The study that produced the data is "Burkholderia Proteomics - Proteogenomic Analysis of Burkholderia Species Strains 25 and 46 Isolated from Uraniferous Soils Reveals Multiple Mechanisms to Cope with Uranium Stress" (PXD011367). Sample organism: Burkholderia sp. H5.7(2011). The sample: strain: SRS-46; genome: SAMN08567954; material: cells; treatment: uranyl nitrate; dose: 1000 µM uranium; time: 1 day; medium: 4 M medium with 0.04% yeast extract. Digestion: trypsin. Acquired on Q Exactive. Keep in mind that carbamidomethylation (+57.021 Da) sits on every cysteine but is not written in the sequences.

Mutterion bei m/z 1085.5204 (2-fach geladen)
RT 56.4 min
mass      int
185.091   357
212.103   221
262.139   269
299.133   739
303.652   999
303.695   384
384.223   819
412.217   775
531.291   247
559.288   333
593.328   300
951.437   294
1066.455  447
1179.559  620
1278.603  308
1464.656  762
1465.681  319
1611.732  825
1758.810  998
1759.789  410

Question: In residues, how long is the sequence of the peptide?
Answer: It contains 19 residues.

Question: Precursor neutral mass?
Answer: 2169.026 Da. Working: subtract the proton mass 1.00728 from the m/z, then multiply by 2.

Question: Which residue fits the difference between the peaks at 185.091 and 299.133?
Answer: Here the gap is 114.042, a match for asparagine (N) with its residue mass of 114.043.

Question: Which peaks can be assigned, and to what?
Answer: y(2) +DK = 262.14, y(5) +AFL = 593.33, y(8) +QDD = 951.44, y(9) +D = 1066.46, y(10) +L = 1179.56, y(11) +V = 1278.60, y(13) +AD = 1464.66, y(14) +F = 1611.73, y(15) +F = 1758.81, b(2) +SP = 185.09, b(3) +N = 299.13, b(4) +I = 412.22, b(5) +F = 559.29, a(4) = 384.22, a(5) = 531.29, internal PN = 212.10

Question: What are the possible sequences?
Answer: SPNIFFADVLDQDDAFLDK - near certain, 99%